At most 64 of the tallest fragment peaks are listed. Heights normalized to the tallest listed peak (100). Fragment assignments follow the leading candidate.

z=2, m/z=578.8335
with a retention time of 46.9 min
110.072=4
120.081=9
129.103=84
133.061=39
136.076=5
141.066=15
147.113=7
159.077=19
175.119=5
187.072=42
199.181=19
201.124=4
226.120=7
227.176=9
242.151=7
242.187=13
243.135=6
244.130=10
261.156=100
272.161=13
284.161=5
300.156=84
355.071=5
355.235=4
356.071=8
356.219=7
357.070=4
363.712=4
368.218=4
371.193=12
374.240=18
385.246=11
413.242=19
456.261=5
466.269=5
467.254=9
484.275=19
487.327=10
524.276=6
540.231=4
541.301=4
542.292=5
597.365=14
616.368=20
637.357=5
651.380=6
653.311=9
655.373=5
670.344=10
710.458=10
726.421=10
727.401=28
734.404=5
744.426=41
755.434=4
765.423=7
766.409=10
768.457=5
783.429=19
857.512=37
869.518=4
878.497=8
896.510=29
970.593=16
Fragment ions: y1 at 133.061, y2 at 261.156, y3 at 374.240, y4 at 487.327, y5 at 616.368, y6 at 744.426, y7 at 857.512, y8 at 970.593, b2 at 187.072, b3 at 300.156, b4 at 413.242, b5 at 541.301, b6 at 670.344, b7 at 783.429, b8 at 896.510, y2-NH3 at 244.130, y6-H2O at 726.421, y6-NH3 at 727.401, y6-H2O++ at 363.712, b5-NH3 at 524.276, b6-NH3 at 653.311, b7-H2O at 765.423, b8-H2O at 878.497, a2 at 159.077, a3 at 272.161, a4 at 385.246, a7 at 755.434, internal LI-CO at 199.181, internal LI at 227.176, internal IQ at 242.151, internal IK at 242.187, internal EL at 243.135, internal LIQ at 355.235, internal ELI at 356.219, internal IQE at 371.193, internal ELIQ at 484.275
Top hit: GELIQELIKN (prob. 99%)
Molecular formula: C51H89N13O17 | Precursor error: +2.2 ppm | Bond coverage: 8 of 9 | Protein's organism: Homo sapiens | Measured neutral mass: 1155.652 Da | Residues the ladder does not order: G1-E2

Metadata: Sampled organism(s): Homo sapiens. How were the ions fragmented? By HCD.